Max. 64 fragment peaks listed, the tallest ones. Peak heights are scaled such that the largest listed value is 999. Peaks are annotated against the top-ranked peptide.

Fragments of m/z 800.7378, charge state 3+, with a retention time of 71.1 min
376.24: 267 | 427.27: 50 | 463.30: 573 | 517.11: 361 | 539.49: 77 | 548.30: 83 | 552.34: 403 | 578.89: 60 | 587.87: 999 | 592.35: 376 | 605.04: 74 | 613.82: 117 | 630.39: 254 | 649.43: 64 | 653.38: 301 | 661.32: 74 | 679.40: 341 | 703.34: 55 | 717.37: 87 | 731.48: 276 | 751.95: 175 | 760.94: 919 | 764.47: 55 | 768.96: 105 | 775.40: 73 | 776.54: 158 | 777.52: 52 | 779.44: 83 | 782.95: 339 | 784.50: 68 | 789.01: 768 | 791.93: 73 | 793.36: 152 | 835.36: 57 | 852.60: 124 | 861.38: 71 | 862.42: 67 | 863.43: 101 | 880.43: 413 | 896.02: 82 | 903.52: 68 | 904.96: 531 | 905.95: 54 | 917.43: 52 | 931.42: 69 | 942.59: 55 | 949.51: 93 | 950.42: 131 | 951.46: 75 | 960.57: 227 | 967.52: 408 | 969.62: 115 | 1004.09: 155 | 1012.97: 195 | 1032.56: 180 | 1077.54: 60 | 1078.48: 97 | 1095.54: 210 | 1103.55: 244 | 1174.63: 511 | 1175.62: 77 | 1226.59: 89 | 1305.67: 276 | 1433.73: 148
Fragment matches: 376.24 -> y1+ +K(+229.16), 463.30 -> y2+ +S, 592.35 -> y3+ +E, 679.40 -> y4+ +S, 793.36 -> y5+ +N, 880.43 -> y6+ +S, 967.52 -> y7+ +S, 1095.54 -> y8+ +Q, 548.30 -> y8++, 1226.59 -> y9+ +M, 613.82 -> y9++, 649.43 -> y10++ +A, 835.36 -> y14++, 630.39 -> b4+, 731.48 -> b5+ +T, 717.37 -> b12++, 861.38 -> b15++ +SSN, 1012.97 -> b18++ +SES, 661.32 -> y4-H2O+, 775.40 -> y5-H2O+, 863.43 -> y6-NH3+, 949.51 -> y7-H2O+, 950.42 -> y7-NH3+, 1077.54 -> y8-H2O+, 1078.48 -> y8-NH3+, 768.96 -> y13-H2O++, 951.46 -> y7-NH3+ M+1
Sequence: (+229.16)-STVLTNGEAAMQSSNSESK(+229.16) with an M+1 precursor, probability 90%
Modifications: a TMT 6/10/11-plex tag on the N-terminus and a TMT 6/10/11-plex tag on K19; Share of listed intensity explained: 37%; Bonds covered: 12 of 18; Neutral mass: 2399.192 Da (M+1 peak); Residues whose order the peaks leave open: S1-L4, N6-A9

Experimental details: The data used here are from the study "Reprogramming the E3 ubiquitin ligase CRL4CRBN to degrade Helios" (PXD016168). Sampled organism(s): Homo sapiens. Conditions of this sample: run type: fraction series; strain: Jurkat; material: cells; health: T-cell acute lymphoblastic leukemia cell line; time: 4 hours; tmt channels: vehicle (DMSO) x3, ALV1 1 µM, ALV2 1 µM; fraction: 3. The protein sample was treated with trypsin for digestion. Instrument and fragmentation method: Orbitrap Fusion Lumos, CID. Low-resolution MS/MS; allow 0.5 m/z on fragment masses.